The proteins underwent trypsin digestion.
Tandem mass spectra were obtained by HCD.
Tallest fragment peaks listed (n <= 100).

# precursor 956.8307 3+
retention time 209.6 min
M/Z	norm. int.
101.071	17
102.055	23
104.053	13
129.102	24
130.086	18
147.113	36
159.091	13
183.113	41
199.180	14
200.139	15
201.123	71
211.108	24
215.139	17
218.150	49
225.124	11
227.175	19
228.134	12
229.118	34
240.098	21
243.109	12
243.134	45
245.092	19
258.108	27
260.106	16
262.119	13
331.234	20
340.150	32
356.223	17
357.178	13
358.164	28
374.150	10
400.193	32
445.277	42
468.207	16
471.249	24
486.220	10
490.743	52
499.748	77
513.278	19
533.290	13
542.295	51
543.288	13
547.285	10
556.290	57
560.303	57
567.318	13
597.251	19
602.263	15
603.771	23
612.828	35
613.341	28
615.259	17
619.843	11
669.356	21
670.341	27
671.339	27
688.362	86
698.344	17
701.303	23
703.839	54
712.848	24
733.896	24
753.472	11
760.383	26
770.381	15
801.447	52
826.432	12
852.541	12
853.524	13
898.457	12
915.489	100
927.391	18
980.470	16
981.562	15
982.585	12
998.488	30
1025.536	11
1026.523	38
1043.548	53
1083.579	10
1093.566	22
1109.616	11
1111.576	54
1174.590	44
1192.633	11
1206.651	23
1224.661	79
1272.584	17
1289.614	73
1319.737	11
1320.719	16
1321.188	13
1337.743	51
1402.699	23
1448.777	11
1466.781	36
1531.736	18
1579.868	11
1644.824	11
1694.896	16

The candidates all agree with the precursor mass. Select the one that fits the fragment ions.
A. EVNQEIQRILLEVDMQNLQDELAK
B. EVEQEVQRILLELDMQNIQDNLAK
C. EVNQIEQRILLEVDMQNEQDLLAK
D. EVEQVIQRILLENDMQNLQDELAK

Option B, EVEQEVQRILLELDMQNIQDNLAK. b and y ions that find a matching peak: 5 for A, 29 for B, 4 for C and 8 for D.

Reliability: near certain, 99%
Labelled peaks: 915.489 y8 | 688.362 y6 | 1224.661 b10 | 499.748 b8^2+ | 1289.614 y11 | 201.123 a2 | 556.290 b9^2+ | 560.303 y5 | 1111.576 b9 | 1043.548 y9 | 801.447 y7 | 490.743 b8-18^2+ | 1337.743 b11 | 542.295 y5-18 | 218.150 y2 | 243.134 int(LE) | 1174.590 y10 | 445.277 y4 | 1026.523 y9-17 | 1466.781 b12 | 147.113 y1 | 612.828 b10^2+ | 229.118 b2 | 340.150 b3-18 | 998.488 b8 | 358.164 b3 | 258.108 int(EQ) | 671.339 y6-17 | 211.108 b2-18 | 733.896 b12^2+ | 129.102 y1-18 | 1402.699 y12 | 1206.651 b10-18 | 102.055 a1 | 1093.566 b9-18 | 240.098 int(EQ-18) | 331.234 y3 | 227.175 int(IL) | 597.251 b5-18 | 513.278 int(EVQR) | 1531.736 y13 | 130.086 y1-17 | 101.071 Imm-Q | 215.139 int(LE-28) | 1272.584 y11-17 | 615.259 b5 | 260.106 int(MQ) | 980.470 b8-18 | 1320.719 b11-17 | 468.207 b4-18 | 1694.896 b14 | 200.139 y2-18 | 199.180 int(IL-28) | 357.178 int(VEQ) | 104.053 Imm-M | 243.109 int(QN) | 898.457 y8-17 | 228.134 int(VQ) | 1448.777 b12-18 | 1025.536 y9-18 | 1579.868 b13 | 1644.824 y14 | 225.124 int(LE-18) | 1319.737 b11-18 | 374.150 int(MQN) | 486.220 b4 | 1083.579 a9 | 547.285 b9-18^2+